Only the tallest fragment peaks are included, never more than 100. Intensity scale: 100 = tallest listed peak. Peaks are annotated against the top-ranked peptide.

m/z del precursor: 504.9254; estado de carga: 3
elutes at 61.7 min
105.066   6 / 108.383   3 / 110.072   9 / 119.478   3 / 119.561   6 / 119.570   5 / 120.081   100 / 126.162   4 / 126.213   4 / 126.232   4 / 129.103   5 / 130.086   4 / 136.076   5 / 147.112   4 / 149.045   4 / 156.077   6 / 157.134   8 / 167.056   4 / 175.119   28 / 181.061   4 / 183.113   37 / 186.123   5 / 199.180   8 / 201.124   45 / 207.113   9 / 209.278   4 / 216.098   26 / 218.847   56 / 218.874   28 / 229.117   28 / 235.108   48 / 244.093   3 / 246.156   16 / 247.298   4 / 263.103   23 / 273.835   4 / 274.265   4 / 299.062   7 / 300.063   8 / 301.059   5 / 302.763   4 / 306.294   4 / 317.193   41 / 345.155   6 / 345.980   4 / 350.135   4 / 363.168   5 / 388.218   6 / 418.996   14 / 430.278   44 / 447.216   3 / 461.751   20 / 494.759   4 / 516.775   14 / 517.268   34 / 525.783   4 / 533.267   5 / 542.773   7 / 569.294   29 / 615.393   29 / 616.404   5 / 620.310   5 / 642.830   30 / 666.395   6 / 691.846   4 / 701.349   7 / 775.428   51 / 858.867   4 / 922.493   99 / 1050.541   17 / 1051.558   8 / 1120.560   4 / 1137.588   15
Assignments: {"120.081": "immonium F", "922.493": "y_7", "775.428": "y_6", "235.108": "int(FS)", "201.124": "a_2", "430.278": "y_4", "317.193": "y_3", "517.268": "y_8-NH3^2", "642.830": "y_10^2", "615.393": "y_5", "569.294": "y_9^2", "175.119": "y_1", "229.117": "b_2", "216.098": "int(SQ)", "263.103": "int(DF)", "461.751": "y_7^2", "1050.541": "y_8", "246.156": "y_2", "1137.588": "y_9", "207.113": "int(FS-CO)", "388.218": "y_6^2", "345.155": "int(FSQ-H2O)", "363.168": "int(FSQ)", "350.135": "int(DFS)", "525.783": "y_8^2", "1120.560": "y_9-NH3"}
Top hit: LDFSQFC[Carbamidomethyl]K[Carbamidomethyl]LAAR, highly likely
Bonds covered: 10 of 11; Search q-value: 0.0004; Species: Drosophila melanogaster

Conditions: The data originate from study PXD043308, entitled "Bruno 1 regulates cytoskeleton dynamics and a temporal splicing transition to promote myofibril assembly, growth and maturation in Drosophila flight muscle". Organism of origin: Drosophila melanogaster. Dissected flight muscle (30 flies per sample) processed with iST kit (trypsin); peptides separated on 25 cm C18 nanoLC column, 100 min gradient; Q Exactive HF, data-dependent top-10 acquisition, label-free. Recorded for this sample: material: flight muscle. Protein digestion was performed with trypsin. Fragmentation: HCD; instrument: Q Exactive HF.